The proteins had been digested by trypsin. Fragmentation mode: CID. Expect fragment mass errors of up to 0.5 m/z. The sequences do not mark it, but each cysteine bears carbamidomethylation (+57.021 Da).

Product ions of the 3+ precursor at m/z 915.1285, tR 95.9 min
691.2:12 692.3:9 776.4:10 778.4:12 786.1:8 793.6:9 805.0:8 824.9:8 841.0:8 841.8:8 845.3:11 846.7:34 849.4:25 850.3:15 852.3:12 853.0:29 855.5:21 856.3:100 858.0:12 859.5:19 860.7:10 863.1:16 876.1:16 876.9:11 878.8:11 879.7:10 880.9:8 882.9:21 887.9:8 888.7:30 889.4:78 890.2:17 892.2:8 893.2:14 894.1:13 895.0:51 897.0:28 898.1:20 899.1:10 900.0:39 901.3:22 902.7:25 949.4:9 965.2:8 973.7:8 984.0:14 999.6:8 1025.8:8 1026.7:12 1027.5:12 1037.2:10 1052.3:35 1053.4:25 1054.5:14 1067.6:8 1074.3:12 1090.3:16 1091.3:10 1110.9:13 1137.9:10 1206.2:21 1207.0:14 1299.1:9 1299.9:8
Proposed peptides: {"EGELQLDPAVPELFAAVN[Deamidated]ASCVVWK": "35%"}
Neutral mass: 2742.364 Da
Fragment assignments:
1052.3: b10
846.7: y15^2
1053.4: b10 13C
849.4: y7
850.3: y7 13C
691.2: y5
778.4: y6
841.0: b16^2